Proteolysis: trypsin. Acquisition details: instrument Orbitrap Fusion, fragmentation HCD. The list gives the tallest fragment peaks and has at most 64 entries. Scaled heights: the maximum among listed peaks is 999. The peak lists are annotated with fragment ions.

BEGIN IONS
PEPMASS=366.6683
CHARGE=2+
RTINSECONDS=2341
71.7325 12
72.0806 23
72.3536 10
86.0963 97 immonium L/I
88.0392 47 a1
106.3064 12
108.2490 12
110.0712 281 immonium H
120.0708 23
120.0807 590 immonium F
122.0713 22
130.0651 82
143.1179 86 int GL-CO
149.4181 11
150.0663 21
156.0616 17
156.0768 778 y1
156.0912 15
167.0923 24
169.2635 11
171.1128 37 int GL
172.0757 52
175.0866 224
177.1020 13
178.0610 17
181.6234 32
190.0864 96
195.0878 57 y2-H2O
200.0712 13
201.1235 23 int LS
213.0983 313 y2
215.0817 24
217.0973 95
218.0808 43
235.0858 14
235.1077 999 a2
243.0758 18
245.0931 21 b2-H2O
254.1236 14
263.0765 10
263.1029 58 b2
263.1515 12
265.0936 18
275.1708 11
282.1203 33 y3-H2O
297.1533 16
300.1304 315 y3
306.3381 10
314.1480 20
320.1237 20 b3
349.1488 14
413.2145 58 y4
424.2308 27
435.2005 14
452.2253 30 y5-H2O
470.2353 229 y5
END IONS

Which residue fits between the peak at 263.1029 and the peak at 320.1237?
The peaks are 57.0208 apart, matching glycine (G) with residue mass 57.0215.

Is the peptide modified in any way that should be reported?
No modifications to list.

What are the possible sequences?
DFGLSGH [95%]

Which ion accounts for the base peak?
The identity of the m/z 235.1077 peak is a2: the first 2 residues (DF), charge 1+, minus CO.